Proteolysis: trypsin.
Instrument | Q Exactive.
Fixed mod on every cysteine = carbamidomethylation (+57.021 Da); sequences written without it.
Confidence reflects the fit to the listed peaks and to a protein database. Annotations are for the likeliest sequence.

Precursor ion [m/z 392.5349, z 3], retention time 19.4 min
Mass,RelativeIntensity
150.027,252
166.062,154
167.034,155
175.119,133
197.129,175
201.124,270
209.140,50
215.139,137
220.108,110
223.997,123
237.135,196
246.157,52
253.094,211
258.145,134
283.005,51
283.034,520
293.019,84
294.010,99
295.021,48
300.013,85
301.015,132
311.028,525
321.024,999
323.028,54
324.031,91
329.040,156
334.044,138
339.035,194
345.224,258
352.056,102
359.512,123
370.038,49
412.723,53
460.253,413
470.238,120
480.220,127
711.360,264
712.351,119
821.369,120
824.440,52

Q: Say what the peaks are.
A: {"y_1+ +R": 175.119, "y_2+ +A": 246.157, "y_3+ +V": 345.224, "y_4+ +D": 460.253, "y_7+ +GGH": 711.360, "y_8+ +L": 824.440, "y_8++": 412.723, "y_9++ +D": 470.238, "y_10+++ +H": 359.512, "b_2+ +VH": 237.135, "a_2+": 209.140}

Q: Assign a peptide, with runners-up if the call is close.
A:
1. VHDLGGHDVAR (99%)